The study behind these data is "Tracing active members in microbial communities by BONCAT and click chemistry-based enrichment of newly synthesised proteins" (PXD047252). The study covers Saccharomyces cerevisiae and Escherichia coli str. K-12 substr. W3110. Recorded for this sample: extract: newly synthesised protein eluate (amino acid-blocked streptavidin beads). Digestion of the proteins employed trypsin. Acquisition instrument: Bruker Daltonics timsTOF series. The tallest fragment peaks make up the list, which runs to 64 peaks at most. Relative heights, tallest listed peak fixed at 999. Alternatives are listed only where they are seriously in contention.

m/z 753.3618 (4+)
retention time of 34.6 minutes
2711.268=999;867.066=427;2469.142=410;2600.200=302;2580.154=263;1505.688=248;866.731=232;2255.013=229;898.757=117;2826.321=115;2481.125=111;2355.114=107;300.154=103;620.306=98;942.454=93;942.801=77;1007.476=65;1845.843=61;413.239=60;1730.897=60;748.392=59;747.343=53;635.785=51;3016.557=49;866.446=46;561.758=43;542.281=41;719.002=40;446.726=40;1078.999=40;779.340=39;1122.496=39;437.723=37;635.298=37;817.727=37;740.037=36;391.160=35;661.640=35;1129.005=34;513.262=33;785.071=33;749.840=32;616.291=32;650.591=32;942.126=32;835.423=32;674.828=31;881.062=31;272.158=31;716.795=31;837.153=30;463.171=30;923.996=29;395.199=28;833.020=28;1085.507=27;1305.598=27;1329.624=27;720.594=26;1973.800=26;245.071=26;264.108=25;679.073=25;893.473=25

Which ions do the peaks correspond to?
| m/z | ion |
|---|---|
| 620.31 | y5 |
| 748.39 | y6 +K |
| 835.42 | y7 +S |
| 446.73 | y8²⁺ +G |
| 1007.48 | y9 +D |
| 1122.50 | y10 +D |
| 561.76 | y10²⁺ |
| 635.30 | y11²⁺ +F |
| 719.00 | y19³⁺ |
| 2355.11 | y21 +VT |
| 2469.14 | y22 +N |
| 866.73 | y23³⁺ +E |
| 2711.27 | y24 +L |
| 942.13 | y25³⁺ +L |
| 300.15 | b3 +DAL |
| 413.24 | b4 +L |
| 542.28 | b5 +E |
| 437.72 | y8-H2O²⁺ |
| 2580.15 | y23-H2O |
| 272.16 | a3 |
| 867.07 | y23³⁺+i |
| 942.45 | y25³⁺+i |

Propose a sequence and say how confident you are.
1) DALLENVTVREDGTIDFDDGSKTENTR (prob. 0.99)

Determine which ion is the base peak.
m/z 2711.268 represents y24, namely the last 24 residues (LENVTVREDGTIDFDDGSKTENTR), charge 1+.